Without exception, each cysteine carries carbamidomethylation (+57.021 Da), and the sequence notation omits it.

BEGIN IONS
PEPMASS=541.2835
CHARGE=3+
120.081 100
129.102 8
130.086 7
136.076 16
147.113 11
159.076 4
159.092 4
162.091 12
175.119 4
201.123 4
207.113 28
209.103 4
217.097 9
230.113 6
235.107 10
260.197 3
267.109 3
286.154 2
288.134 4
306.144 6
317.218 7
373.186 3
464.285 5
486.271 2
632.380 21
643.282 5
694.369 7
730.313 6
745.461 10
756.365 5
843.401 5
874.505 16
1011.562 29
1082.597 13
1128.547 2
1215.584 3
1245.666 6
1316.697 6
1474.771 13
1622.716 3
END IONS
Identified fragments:
147.113	y_1+ +K
260.197	y_2+ +I
317.218	y_3+ +G
464.285	y_4+ +F
632.380	y_6+ +PA
745.461	y_7+ +L
874.505	y_8+ +E
1011.562	y_9+ +H
1082.597	y_10+ +A
1245.666	y_11+ +Y
1316.697	y_12+ +A
694.369	y_13++ +A
1474.771	y_14+ +S
235.107	b_2+ +FS
306.144	b_3+ +A
129.102	y_1-H2O+
130.086	y_1-NH3+
217.097	b_2-H2O+
288.134	b_3-H2O+
207.113	a_2+
159.076	internal SA
209.103	internal AH
230.113	internal SAA
267.109	internal HE
373.186	internal PAFG
486.271	internal PAFGI
120.081	immonium F
136.076	immonium Y
Putative peptide: FSAAYAHELPAFGIK, probability 99%
PTMs: none
Intensity explained: 87%
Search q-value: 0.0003
Neutral mass: 1620.829 Da
Cleavage: one end was not made by the enzyme
Order not fixed by the main ion series: P10-A11

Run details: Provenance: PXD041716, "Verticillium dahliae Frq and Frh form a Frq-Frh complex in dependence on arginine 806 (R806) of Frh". The material is from Verticillium dahliae JR2. Mycelia grown 2 days in simulated xylem medium in light; GFP-trap pull-down; chloroform-methanol extraction; trypsin digestion with RapiGest; StageTip cleanup; LC-MS/MS on Q Exactive HF (HCD); MaxQuant/Perseus label-free analysis. Sample details: strain: JR2; material: mycelium; medium: simulated xylem medium; time: 2 days; extract: GFP pull-down eluate. Proteins were proteolysed with trypsin. The instrument in this experiment was Q Exactive HF. Fragments with a clear isotope pattern were recalculated as singly charged ions.